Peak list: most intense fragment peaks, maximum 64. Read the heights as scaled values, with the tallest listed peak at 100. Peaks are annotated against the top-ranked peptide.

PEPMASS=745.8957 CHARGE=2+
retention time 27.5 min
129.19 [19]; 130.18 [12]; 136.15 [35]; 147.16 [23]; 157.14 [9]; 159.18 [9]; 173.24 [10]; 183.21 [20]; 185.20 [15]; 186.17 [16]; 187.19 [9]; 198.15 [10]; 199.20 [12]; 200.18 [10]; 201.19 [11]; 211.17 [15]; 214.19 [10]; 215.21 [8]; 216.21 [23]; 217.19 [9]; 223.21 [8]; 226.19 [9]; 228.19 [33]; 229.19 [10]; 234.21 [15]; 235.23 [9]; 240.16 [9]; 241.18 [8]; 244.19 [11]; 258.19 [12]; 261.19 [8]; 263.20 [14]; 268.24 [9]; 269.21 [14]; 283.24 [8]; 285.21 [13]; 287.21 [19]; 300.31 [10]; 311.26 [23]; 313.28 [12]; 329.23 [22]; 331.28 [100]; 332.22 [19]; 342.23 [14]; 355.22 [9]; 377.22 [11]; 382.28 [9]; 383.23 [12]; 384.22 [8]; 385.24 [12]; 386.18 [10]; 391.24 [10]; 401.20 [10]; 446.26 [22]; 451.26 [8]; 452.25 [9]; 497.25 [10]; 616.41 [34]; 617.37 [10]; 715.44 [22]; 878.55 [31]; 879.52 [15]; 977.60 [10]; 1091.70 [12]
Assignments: 147.16 = y1 +K; 234.21 = y2 +S; 331.28 = y3 +P; 446.26 = y4 +D; 616.41 = y6 +GI; 715.44 = y7 +V; 878.55 = y8 +Y; 977.60 = y9 +V; 1091.70 = y10 +N; 228.19 = b2 +IN; 329.23 = b3 +T; 129.19 = y1-H2O; 216.21 = y2-H2O; 313.28 = y3-H2O; 211.17 = b2-NH3; 311.26 = b3-H2O; 382.28 = b4-H2O; 383.23 = b4-NH3; 497.25 = b5-NH3; 136.15 = Imm-Y; 617.37 = y6 isotope; 879.52 = y8 isotope
Best hit: INTANVYVGIDPSK (almost certain, 99%)
Backbone bonds with an ion: 11 of 13; Order taken from the database: I1-N2, G9-I10

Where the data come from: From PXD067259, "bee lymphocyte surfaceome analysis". Species of origin: Apis mellifera. Conditions of this sample: material: hemocytes; extract: cell-surface tryptic shaving peptides. Proteolysis: trypsin. Instrument: Orbitrap Exploris 240, HCD. Low-resolution MS/MS; allow 0.5 m/z on fragment masses.